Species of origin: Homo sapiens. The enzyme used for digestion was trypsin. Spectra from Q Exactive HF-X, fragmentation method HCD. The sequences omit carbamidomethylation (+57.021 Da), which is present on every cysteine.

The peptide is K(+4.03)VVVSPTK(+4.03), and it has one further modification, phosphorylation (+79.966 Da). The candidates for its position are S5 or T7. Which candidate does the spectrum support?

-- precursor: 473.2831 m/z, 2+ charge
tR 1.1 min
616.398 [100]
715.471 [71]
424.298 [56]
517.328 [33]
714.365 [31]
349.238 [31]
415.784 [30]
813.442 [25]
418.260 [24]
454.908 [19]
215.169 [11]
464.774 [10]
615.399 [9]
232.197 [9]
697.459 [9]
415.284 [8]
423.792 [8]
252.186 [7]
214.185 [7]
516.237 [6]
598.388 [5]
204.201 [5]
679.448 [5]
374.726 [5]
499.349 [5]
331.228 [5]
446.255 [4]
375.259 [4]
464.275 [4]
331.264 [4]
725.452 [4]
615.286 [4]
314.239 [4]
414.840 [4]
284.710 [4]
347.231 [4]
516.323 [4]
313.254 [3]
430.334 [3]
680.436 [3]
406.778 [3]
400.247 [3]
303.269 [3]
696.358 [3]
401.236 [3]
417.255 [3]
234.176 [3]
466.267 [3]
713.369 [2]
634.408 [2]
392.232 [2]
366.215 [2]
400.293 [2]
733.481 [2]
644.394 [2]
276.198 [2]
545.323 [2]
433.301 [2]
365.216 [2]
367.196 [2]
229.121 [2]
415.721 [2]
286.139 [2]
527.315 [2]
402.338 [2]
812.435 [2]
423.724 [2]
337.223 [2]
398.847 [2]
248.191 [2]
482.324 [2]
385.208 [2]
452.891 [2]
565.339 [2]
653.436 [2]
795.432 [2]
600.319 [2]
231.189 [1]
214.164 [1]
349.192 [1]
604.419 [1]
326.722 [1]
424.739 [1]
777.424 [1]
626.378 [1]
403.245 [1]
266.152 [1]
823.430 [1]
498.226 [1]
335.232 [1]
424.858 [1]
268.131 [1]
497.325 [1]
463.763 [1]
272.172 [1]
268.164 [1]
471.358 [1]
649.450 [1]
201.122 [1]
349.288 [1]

Putting the modification on S5 matches y2+ at 252.186 and y3+ at 349.238; putting it on T7 does not. The modification lies on S5, hence K(+4.03)VVVS(+79.97)PTK(+4.03).

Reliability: 0.90
Interpreted peaks: y2+ (252.186), y3+ (349.238), y4+ (516.237), y7+ (813.442), b2+ (232.197), b3+ (331.264), b4+ (430.334), b7+ (795.432), y2-H2O+ (234.176), y3-H2O+ (331.228), y4-H3PO4+ (418.260), y4-H2O+ (498.226), y5-H3PO4+ (517.328), y6-H3PO4+ (616.398), y6-H2O+ (696.358), y7-H3PO4+ (715.471), b2-H2O+ (214.185), b2-NH3+ (215.169), b3-H2O+ (313.254), b3-NH3+ (314.239), b5-H3PO4+ (499.349), b7-H3PO4+ (697.459), b7-H2O+ (777.424), a2+ (204.201), a3+ (303.269), a4+ (402.338), parent-H3PO4++ (424.298), parent-H2O++ (464.275), parent-NH3++ (464.774)